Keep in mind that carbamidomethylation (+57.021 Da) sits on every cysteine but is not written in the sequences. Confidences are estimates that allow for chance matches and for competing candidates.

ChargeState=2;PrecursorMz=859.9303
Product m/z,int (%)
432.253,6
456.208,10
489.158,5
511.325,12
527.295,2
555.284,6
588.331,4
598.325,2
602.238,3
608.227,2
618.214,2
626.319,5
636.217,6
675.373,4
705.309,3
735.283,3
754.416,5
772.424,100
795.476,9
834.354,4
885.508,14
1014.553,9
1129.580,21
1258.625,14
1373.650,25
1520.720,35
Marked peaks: 675.373 [y(7)]; 772.424 [y(8) +P]; 885.508 [y(9) +I]; 1014.553 [y(10) +E]; 1129.580 [y(11) +D]; 1258.625 [y(12) +E]; 1373.650 [y(13) +D]; 1520.720 [y(14) +F]; 705.309 [b(6)]; 834.354 [b(7) +E]; 754.416 [y(8)-H2O]; 555.284 [int(PSGVDV)]
Top candidate: VVFDEDEIPSGVDVAK (99%)
Modified residues: none
Elemental formula: C76H119N17O28
Monoisotopic mass: 1717.8410 Da
Intensity explained: 77%
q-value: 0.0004
Source protein: Plastocyanin major isoform, chloroplastic (DRT112, P42699)
Protein positions: 107-122
Organism: Arabidopsis thaliana
Precursor neutral mass: 1717.846 Da
Residues the ladder does not order: S10-K16

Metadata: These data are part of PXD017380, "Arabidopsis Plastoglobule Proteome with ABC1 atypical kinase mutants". This one is from Arabidopsis thaliana. Experimental condition: strain: Col-0; time: 2.5 weeks growth; medium: soil, 16 hour photoperiod. enzyme=trypsin. The mass spectrometer used for acquisition was Q Exactive.